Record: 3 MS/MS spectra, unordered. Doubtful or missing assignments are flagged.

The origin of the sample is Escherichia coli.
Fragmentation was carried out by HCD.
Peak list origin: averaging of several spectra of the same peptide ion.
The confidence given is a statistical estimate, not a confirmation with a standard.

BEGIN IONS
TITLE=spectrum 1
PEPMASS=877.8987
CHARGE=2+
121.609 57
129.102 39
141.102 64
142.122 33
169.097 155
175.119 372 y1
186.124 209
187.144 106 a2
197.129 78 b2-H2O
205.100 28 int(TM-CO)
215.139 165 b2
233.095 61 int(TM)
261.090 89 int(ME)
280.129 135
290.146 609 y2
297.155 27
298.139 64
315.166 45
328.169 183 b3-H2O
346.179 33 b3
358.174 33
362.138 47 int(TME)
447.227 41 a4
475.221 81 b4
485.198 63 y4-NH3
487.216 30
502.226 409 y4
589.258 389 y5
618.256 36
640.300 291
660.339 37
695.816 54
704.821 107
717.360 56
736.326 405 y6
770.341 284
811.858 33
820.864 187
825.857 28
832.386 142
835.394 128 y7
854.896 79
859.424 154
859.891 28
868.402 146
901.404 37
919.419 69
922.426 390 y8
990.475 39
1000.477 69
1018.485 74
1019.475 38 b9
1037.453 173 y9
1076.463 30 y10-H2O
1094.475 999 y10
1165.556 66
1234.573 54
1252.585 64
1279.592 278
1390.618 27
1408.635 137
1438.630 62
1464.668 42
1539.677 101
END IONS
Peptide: LTMEK(cm)GDSVFSPDDR
Assignment confidence: 99%
Close rivals: nothing close
Share of listed intensity explained: 57%

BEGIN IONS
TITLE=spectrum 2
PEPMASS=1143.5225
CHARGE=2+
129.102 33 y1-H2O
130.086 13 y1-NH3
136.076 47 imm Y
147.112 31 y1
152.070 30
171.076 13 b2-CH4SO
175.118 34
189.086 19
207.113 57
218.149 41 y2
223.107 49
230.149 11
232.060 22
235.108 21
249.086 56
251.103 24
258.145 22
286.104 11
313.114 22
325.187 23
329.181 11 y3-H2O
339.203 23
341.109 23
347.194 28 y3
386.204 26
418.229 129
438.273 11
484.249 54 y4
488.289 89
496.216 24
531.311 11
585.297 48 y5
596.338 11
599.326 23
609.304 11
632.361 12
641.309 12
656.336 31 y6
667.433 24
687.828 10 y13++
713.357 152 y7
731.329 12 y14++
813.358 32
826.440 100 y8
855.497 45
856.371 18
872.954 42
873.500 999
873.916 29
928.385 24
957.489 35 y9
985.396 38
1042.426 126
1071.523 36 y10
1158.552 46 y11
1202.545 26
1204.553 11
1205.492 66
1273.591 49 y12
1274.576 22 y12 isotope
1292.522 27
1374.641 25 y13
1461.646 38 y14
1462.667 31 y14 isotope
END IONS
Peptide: M(ox)SVEKAYSTDSNMLGATHEAK
Assignment confidence: 99%
Close rivals: nothing close
Share of listed intensity explained: 28%

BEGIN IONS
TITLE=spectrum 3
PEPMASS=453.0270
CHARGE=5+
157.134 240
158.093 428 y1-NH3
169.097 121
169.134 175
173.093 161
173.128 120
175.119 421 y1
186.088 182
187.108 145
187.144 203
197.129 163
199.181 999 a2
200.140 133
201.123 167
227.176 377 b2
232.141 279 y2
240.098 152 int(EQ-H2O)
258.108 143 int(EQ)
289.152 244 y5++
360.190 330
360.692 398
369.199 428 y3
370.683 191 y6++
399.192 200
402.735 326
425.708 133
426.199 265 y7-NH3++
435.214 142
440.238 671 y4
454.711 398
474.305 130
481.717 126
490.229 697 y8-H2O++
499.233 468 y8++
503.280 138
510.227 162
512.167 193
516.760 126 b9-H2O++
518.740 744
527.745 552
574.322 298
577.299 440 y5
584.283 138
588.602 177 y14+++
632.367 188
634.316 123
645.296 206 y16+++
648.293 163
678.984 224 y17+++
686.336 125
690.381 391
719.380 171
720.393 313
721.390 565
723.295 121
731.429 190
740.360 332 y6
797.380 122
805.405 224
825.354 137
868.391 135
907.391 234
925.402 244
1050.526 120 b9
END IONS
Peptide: LLTGIH(cam)NEDTIEQYHAHGR
Assignment confidence: 50%
Close rivals: LLTGIHNE(cam)DTIEQYHAHGR (prob. 10%); LLTGIHNED(cam)TIEQYHAHGR (prob. 10%); LLTGIHNEDTIE(cam)QYHAHGR (prob. 10%)